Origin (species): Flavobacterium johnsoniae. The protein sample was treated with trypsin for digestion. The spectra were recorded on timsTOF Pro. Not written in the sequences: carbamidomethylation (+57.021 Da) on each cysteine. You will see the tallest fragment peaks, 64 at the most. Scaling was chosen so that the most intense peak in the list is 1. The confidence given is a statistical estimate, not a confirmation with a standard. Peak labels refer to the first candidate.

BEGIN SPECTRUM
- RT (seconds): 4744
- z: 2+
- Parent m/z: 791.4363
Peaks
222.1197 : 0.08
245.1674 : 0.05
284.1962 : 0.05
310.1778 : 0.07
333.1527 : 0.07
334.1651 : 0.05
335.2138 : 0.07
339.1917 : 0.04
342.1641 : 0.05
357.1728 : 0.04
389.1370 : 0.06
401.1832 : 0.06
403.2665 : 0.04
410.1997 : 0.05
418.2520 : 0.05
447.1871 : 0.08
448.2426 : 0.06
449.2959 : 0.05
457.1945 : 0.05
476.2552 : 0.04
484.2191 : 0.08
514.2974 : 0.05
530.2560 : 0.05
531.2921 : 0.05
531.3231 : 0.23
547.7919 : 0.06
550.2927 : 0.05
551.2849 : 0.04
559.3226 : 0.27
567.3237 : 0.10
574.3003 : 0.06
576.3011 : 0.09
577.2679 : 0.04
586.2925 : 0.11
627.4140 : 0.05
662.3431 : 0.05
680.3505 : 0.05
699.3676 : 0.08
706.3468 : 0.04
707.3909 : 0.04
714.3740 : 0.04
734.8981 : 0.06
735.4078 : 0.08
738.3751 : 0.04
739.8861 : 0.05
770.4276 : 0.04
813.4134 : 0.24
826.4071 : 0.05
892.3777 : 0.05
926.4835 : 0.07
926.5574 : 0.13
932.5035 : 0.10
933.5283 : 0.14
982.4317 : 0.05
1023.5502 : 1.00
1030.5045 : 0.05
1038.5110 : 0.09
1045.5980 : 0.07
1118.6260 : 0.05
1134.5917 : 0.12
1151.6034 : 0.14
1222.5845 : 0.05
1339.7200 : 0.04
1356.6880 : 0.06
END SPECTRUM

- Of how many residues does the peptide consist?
  It contains 13 residues.

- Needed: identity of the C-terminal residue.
  Lysine, written K.

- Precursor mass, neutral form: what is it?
  A neutral mass of 1580.858 Da follows from (m/z − 1.00728) × 2.

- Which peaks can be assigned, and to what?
  310.1778 y2, 586.2925 y4, 699.3676 y5, 813.4134 y6, 926.4835 y7, 1023.5502 y8, 1151.6034 y9, 576.3011 y9²⁺, 734.8981 y12²⁺, 284.1962 b3, 559.3226 b5, 1134.5917 y9-NH3, 333.1527 internal-GFQ

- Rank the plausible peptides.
  ILGFQPINIEFYK
How sure: firm